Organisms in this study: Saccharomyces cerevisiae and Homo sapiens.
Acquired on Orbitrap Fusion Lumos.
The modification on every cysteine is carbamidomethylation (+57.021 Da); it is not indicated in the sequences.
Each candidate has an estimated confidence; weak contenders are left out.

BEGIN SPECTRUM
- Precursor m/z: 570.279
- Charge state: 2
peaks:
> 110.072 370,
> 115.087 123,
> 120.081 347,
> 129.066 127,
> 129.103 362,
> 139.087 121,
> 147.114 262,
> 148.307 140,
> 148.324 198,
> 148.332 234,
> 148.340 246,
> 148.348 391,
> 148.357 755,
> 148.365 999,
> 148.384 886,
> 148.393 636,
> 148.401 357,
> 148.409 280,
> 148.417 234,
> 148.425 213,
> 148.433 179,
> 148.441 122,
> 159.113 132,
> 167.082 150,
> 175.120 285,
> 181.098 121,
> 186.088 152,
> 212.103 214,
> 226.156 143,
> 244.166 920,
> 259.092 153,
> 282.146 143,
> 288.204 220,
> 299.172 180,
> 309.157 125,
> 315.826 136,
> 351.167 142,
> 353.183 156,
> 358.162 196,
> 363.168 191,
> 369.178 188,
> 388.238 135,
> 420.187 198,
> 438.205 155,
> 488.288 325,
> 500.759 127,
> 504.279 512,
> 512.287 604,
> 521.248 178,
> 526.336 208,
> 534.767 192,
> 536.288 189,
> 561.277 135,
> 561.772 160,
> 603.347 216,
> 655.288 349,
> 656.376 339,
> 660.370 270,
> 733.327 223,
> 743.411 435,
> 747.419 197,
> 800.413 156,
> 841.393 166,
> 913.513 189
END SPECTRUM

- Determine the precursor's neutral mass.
  That works out to 1138.543 Da: (m/z − 1.00728) × 2.

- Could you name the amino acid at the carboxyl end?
  Lysine (K)

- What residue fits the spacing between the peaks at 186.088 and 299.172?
  Here the gap is 113.084, a match for leucine or isoleucine (L/I) with its residue mass of 113.084.

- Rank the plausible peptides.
  QGLSVS(ph)PFPK (prob. 99%)

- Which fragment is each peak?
  120.081 (immonium F), 129.103 (y1-H2O), 147.114 (y1), 186.088 (b2), 226.156 (y2-H2O), 244.166 (y2), 282.146 (b3-NH3), 299.172 (b3), 369.178 (b4-NH3), 488.288 (y4), 561.277 (precursor-H2O^2), 561.772 (precursor-NH3^2), 655.288 (y5), 656.376 (y6-H3PO4), 743.411 (y7-H3PO4), 841.393 (y7), 913.513 (y9-H3PO4)